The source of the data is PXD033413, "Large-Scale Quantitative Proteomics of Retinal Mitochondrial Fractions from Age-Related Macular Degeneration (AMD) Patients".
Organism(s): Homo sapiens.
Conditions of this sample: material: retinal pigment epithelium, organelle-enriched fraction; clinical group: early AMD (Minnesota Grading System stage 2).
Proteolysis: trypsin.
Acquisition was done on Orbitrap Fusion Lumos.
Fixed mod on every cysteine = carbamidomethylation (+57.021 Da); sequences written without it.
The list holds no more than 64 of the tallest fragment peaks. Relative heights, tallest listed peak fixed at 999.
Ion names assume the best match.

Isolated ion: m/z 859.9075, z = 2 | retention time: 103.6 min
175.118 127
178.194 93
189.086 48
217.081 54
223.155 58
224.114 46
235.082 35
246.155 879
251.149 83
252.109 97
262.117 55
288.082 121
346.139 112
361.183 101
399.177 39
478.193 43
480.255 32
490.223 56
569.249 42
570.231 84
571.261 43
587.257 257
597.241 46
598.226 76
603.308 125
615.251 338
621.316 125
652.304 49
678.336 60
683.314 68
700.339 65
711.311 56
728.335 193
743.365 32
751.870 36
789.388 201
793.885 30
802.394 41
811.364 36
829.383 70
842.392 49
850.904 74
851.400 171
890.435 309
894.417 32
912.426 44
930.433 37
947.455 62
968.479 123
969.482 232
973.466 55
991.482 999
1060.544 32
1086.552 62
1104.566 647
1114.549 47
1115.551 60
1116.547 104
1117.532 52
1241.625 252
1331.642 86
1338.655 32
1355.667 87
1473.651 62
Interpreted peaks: 175.118 is y1 +R; 246.155 is y2 +A; 361.183 is y3 +D; 490.223 is y4 +E; 603.308 is y5 +L; 789.388 is y6 +W; 890.435 is y7 +T; 991.482 is y8 +T; 1104.566 is y9 +L; 1241.625 is y10 +H; 621.316 is y10++; 1355.667 is y11 +N; 678.336 is y11++; 751.870 is y12++ +F; 802.394 is y13++ +T; 217.081 is b2 +DT; 478.193 is b4 +FN; 615.251 is b5 +H; 728.335 is b6 +L; 829.383 is b7 +T; 930.433 is b8 +T; 1473.651 is b12; 973.466 is y8-H2O; 1086.552 is y9-H2O; 743.365 is y12-NH3++; 793.885 is y13-NH3++; 346.139 is b3-H2O; 597.241 is b5-H2O; 598.226 is b5-NH3; 711.311 is b6-NH3; 811.364 is b7-H2O; 912.426 is b8-H2O; 189.086 is a2; 587.257 is a5; 700.339 is a6; 850.904 is parent-H2O++; 851.400 is parent-NH3++; 223.155 is int HL-CO; 224.114 is int NH-CO; 251.149 is int HL; 252.109 is int NH; 262.117 is int FN; 399.177 is int FNH
Peptide matches:
* DTFNHLTTWLEDAR (99%)
Calculated mass: 1717.8060 Da
Explained intensity: 81%
Bond coverage: 13 of 13
Source protein: Ras-related protein Rab-2A (RAB2A, P61019)
Position in protein: 92-105
Precursor neutral mass: 1717.800 Da
Residues whose order the peaks leave open: none